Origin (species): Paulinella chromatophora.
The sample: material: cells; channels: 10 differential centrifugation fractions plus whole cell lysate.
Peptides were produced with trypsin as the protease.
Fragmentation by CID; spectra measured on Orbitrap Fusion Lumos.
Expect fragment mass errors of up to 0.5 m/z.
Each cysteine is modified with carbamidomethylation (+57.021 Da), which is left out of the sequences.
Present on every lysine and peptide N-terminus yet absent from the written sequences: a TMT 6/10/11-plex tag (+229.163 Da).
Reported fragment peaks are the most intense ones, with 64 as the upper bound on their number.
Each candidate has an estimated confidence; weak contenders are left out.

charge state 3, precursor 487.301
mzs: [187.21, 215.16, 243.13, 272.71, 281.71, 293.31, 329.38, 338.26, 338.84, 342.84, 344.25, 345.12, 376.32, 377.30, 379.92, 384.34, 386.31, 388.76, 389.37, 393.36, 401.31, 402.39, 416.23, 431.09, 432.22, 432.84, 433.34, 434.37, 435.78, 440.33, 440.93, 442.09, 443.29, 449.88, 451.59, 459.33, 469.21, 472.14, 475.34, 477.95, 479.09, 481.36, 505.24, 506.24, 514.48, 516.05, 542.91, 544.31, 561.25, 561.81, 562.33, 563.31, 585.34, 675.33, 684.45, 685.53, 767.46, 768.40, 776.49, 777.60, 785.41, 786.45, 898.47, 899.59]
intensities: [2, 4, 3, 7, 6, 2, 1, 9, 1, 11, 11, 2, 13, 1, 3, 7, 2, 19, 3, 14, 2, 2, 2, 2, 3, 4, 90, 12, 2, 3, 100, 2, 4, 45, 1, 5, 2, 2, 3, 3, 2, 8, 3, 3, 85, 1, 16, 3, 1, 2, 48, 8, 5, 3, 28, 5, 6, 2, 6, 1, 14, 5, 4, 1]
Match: QNLVTIEGK (99%)
Mods: only the fixed ones
Elemental formula: C59[13C]8H116N14[15N]2O19
Theoretical neutral mass: 1458.8812 Da
Neutral mass: 1458.881 Da
Residues the ladder does not order: Q1-L3
Annotation:
y1: 376.32
y2: 433.34
y3: 562.33
y3++: 281.71
y4++: 338.26
y5: 776.49
y5++: 388.76
b3: 585.34
b4: 684.45
b4++: 342.84
b5: 785.41
b5++: 393.36
b6: 898.47
b6++: 449.88
b7++: 514.48
y3-H2O: 544.31
b5-H2O: 767.46
b6-H2O++: 440.93
b8++ or y8-H2O++: 542.91
parent-H2O+++: 481.36
y1 isotope: 377.30
y2 isotope: 434.37
y3 isotope: 563.31
b4 isotope: 685.53
b5-H2O isotope: 768.40
y5 isotope: 777.60
b5 isotope: 786.45
b6 isotope: 899.59